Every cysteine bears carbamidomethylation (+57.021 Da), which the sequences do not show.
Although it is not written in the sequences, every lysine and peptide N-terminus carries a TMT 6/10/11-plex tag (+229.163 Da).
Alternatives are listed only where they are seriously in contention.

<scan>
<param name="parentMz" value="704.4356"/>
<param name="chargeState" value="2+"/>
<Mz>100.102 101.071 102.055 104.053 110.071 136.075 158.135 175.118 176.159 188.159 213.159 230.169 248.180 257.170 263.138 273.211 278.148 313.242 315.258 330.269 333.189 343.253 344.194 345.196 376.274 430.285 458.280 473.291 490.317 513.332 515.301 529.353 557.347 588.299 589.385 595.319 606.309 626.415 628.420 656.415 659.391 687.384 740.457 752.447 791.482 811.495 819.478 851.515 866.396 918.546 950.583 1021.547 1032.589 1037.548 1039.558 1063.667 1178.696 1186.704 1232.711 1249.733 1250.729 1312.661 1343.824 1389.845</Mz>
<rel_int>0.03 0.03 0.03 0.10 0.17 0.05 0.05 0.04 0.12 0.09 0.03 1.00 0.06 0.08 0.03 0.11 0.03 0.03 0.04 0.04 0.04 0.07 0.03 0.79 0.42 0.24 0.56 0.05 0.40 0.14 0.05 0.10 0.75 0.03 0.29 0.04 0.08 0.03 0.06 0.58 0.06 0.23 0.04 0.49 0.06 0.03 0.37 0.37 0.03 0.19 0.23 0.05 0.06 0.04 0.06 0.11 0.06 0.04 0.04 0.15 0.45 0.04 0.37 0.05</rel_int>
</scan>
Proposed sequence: DIVVYVNK
Reliability: almost certain
Mods: only the fixed ones | Chemical formula: C60[13C]8H112N12[15N]2O17 | Calculated mass: 1406.8539 Da | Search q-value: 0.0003 | Source protein: Elongation factor Tu (NEMVEDRAFT_v1g229673, A7S8T2) | Location: 138-145 | Precursor neutral mass: 1406.857 Da
Marked peaks:
imm(Y)	136.075
int IV	213.159
whole tag	230.169
int VY	263.138
b1	345.196
y1	376.274
a2	430.285
b2	458.280
y2-NH3	473.291
y2	490.317
a3	529.353
b3	557.347
y3	589.385
a4	628.420
b4	656.415
y4	752.447
a5	791.482
b5	819.478
y5	851.515
b6	918.546
y6	950.583
b7	1032.589
y7	1063.667

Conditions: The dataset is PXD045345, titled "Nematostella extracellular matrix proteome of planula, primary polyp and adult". The sample under study is from Nematostella vectensis. Experimental condition: material: decellularized mesoglea (extracellular matrix). Enzyme: trypsin. For these measurements the instrument was Q Exactive.